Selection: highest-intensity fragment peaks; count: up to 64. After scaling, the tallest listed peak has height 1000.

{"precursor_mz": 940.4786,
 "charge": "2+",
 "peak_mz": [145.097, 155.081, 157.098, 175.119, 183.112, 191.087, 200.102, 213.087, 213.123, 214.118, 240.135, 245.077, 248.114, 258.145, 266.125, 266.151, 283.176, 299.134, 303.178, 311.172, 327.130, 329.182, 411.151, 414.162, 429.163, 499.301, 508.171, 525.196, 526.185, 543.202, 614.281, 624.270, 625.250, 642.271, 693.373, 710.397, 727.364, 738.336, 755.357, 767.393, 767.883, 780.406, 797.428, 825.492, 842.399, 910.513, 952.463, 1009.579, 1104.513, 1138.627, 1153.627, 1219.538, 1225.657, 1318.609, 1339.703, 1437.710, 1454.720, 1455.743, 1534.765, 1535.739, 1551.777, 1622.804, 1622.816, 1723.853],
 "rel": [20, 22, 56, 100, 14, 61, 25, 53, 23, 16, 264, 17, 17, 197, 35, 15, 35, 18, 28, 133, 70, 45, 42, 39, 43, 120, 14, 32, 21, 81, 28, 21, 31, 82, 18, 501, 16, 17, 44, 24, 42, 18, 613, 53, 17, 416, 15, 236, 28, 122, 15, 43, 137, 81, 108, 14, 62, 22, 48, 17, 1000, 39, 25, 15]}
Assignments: 157.098: b2, 175.119: y1, 213.087: int(PD), 240.135: b3-H2O, 258.145: b3, 299.134: int(SPN), 303.178: y2, 311.172: b4-H2O, 327.130: int(PDN), 329.182: b4, 414.162: int(PDNS), 499.301: y4, 543.202: int(PDNSE), 642.271: int(PDNSEV), 693.373: y6-NH3, 710.397: y6, 767.393: y14-H2O++, 767.883: y14-NH3++, 780.406: y7-NH3, 797.428: y7, 910.513: y8, 1009.579: y9, 1138.627: y10, 1225.657: y11, 1339.703: y12, 1437.710: y13-NH3, 1454.720: y13, 1534.765: y14-NH3, 1551.777: y14, 1622.816: y15, 1723.853: y16
Potential peptides:
- GVTAPDNSEVLSPNPVQR - almost certain
Mods: none | Elemental formula: C79H130N24O29 | Calculated monoisotopic mass: 1878.9436 Da | Precursor mass error: -0.5 ppm | Matched intensity: 83% | Backbone bonds with an ion: 14 of 17 | Observed mass: 1878.943 Da | Order taken from the database: G1-V2, P13-N14, P15-V16

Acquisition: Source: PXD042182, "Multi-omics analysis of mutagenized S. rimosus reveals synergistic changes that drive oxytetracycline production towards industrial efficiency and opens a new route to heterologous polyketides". Sample organism: Streptomyces rimosus subsp. rimosus. Multi-omics comparison of wild-type Streptomyces rimosus with a classical-mutagenesis oxytetracycline hyperproducer, and a derivative in which the oxytetracycline cluster was deleted, grown in mannitol minimal medium. Label-free proteomes were taken during the oxytetracycline production phase (24 h) in biological triplicates. The runs here are MaxQuant peak-list partitions that each contain spectra from all samples. Sample conditions: material: cells. Proteolysis was carried out with trypsin. Spectrometer: Q Exactive HF. Peaks come from MaxQuant's processed lists, in which most multiply charged fragments are given as 1+.